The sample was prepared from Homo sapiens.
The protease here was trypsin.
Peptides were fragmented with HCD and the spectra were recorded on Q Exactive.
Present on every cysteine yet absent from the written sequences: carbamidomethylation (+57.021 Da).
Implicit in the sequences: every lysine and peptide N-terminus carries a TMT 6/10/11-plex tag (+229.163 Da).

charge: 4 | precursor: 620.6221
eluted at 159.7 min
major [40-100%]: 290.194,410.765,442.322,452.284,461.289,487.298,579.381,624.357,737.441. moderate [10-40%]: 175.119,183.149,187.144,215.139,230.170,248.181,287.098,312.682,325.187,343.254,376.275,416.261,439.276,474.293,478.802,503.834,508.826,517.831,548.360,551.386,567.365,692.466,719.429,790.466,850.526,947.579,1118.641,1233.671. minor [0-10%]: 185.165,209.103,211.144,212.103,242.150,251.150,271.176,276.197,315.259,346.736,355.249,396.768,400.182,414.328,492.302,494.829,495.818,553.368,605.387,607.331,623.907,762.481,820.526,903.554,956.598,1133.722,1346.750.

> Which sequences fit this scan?
LVHLQTLVLN(+0.98)GNPLLHAQLR 98%

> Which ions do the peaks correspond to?
175.119,y1
416.261,y3
487.298,y4
624.357,y5
312.682,y5^2
737.441,y6
850.526,y7
947.579,y8
474.293,y8^2
1118.641,y10
1233.671,y11
1346.750,y12
343.254,b1
442.322,b2
579.381,b3
290.194,b3^2
692.466,b4
346.736,b4^2
820.526,b5
410.765,b5^2
461.289,b6^2
517.831,b7^2
1133.722,b8
567.365,b8^2
623.907,b9^2
271.176,y2-NH3
607.331,y5-NH3
903.554,b6-H2O
452.284,b6-H2O^2
508.826,b7-H2O^2
315.259,a1
414.328,a2
551.386,a3
183.149,internal-PL-CO
187.144,internal-TL-CO
209.103,internal-HA
211.144,internal-PL
212.103,internal-NP
215.139,internal-TL
242.150,internal-LQ
251.150,internal-HL
287.098,internal-N(+0.98)GN
325.187,internal-NPL
400.182,internal-LN(+0.98)GN
230.170,whole tag

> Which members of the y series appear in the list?
y1, y3, y4, y5, y6, y7, y8, y10, y11 and y12.

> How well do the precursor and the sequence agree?
Theoretical m/z = 620.6232, thus error = -1.8 ppm.

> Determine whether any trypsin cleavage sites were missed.
The peptide contains none.

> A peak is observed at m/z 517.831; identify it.
That's b7^2 at m/z 517.831, in other words the first 7 residues (LVHLQTL), charge 2+.